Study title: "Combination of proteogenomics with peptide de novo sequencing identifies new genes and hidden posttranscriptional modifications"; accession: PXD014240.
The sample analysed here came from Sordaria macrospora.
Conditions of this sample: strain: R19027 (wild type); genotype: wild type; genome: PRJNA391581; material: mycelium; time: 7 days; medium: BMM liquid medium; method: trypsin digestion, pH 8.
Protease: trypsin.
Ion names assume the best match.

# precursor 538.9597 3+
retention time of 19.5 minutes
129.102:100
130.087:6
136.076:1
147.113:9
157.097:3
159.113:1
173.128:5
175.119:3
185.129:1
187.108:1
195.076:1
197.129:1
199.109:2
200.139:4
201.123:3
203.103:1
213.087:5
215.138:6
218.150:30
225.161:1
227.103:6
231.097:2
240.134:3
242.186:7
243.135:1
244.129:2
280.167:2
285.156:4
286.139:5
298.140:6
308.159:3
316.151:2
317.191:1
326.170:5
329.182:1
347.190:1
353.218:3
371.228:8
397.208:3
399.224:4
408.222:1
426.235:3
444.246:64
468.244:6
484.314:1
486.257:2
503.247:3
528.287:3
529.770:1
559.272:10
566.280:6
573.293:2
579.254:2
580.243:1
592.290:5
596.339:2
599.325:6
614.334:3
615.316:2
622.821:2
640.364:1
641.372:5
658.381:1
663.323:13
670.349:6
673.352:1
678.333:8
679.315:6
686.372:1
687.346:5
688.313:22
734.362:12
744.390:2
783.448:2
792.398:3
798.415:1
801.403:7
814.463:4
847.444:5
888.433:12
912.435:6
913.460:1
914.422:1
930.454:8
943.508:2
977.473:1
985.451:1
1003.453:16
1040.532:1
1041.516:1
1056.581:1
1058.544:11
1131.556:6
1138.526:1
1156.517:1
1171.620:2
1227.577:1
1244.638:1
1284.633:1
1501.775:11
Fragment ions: 147.113: y1+; 218.150: y2+; 347.190: y3+; 444.246: y4+; 559.272: y5+; 688.313: y6+; 801.403: y7+; 888.433: y8+; 1003.453: y9+; 1131.556: y10+; 566.280: y10++; 1244.638: y11+; 622.821: y11++; 687.346: y12++; 1501.775: y13+; 242.186: b2+; 371.228: b3+; 484.314: b4+; 814.463: b7+; 1056.581: b9+; 1171.620: b10+; 129.102: y1-H2O+; 130.087: y1-NH3+; 200.139: y2-H2O+; 201.123: y2-NH3+; 329.182: y3-H2O+; 426.235: y4-H2O+; 985.451: y9-H2O+; 678.333: y12-H2O++; 225.161: b2-NH3+; 353.218: b3-H2O+; 399.224: b7-NH3++; 199.109: internal-PE-CO; 213.087: internal-DP; 215.138: internal-EI-CO; 227.103: internal-PE; 243.135: internal-EI; 244.129: internal-KD; 298.140: internal-PEA; 316.151: internal-DSL; 486.257: internal-EIKD
Best hit: IKEIKDSLEDPEAK (near certain, 99%)
Mods: none; Formula: C70H119N17O26; Error: +3.7 ppm; Backbone bonds with an ion: 13 of 13; Source protein: Nuclear segregation protein (SMACR_01685, A0A8S9A1Y0); Residues: 180-193; Species: Sordaria macrospora; Neutral mass: 1613.857 Da; Order not fixed by the main ion series: none